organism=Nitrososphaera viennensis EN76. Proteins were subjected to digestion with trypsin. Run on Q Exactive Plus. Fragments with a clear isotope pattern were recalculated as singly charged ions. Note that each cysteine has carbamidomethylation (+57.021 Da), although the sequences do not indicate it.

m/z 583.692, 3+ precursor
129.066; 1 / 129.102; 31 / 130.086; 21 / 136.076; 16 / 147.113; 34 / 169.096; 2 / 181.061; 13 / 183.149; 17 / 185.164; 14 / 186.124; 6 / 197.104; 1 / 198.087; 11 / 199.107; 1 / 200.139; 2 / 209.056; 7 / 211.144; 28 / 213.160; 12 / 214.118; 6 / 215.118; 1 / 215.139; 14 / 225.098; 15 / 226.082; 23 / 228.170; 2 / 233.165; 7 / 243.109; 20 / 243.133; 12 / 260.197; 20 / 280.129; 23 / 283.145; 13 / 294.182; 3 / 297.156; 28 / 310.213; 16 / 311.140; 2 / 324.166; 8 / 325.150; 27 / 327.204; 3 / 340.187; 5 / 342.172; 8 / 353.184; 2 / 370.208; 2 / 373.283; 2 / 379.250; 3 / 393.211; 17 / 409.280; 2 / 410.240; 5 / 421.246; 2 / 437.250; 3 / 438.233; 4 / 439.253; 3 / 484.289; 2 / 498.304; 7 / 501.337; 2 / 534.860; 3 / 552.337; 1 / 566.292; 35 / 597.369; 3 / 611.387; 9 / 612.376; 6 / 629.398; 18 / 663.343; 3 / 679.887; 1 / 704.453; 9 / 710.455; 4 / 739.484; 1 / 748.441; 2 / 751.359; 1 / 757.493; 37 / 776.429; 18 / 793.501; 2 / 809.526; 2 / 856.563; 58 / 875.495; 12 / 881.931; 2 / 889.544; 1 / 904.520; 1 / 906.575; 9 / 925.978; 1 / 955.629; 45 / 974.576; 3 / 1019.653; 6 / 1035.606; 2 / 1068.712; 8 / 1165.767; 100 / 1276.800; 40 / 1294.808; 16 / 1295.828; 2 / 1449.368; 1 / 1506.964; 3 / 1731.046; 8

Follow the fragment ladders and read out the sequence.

The precursor sits at m/z 583.692 with charge 3+, so the neutral mass is 1748.054 Da.

y series | from C-terminus | start H2O + H+ (19.018):
y1 147.113: +128.095 = K
y2 260.197: +113.084 = L/I
y3 373.283: +113.086 = L/I
y4 501.337: +128.054 = Q
y5 629.398: +128.061 = Q
y6 757.493: +128.095 = K
y7 856.563: +99.070 = V
y8 955.629: +99.066 = V
y9 1068.712: +113.083 = L/I
y10 1165.767: +97.055 = P
y11 1294.808: +129.041 = E
y13 1506.964: +212.156 = a gap that fits L/I + V (order open)
Taking the last y ion from MH+ leaves 242.10 = a gap that fits N + Q (order open)

Sequence with mass gaps: [242.10 Da][212.156 Da]EPLVVKQQLLK. Mass does not tell L from I, so L stands for either.

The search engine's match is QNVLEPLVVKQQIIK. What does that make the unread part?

- QN: calculated 242.102, observed 242.10
- VL: calculated 212.152, observed 212.156
The whole peptide comes to 1748.056 Da, against 1748.054 measured.

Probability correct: 99%
Marked peaks: y_1-H2O (129.102), y_1-NH3 (130.086), y_1 (147.113), internal PL-CO (183.149), internal VL-CO (185.164), internal NV-CO (186.124), internal PL (211.144), internal VL (213.160), internal NV (214.118), internal LE-CO (215.139), b_2-H2O (225.098), b_2-NH3 (226.082), internal VK (228.170), b_2 (243.109), internal LE (243.133), y_2 (260.197), internal PLV (310.213), b_3-H2O (324.166), b_3-NH3 (325.150), internal NVL (327.204), internal LEP (340.187), internal QQI (370.208), y_3 (373.283), y_6^2 (379.250), internal PLVV (409.280), b_4-H2O (437.250), b_4-NH3 (438.233), internal VLEP (439.253), internal VKQQ (484.289), internal KQQI (498.304), y_4 (501.337), y_9^2 (534.860), b_5-H2O (566.292), y_5-NH3 (612.376), y_5 (629.398), b_6-H2O (663.343), b_12-H2O^2 (679.887), y_12^2 (704.453), y_6 (757.493), b_7-H2O (776.429), y_7 (856.563), b_8-H2O (875.495), y_8 (955.629), y_9 (1068.712), y_10 (1165.767), y_11-H2O (1276.800), y_11 (1294.808), y_13 (1506.964)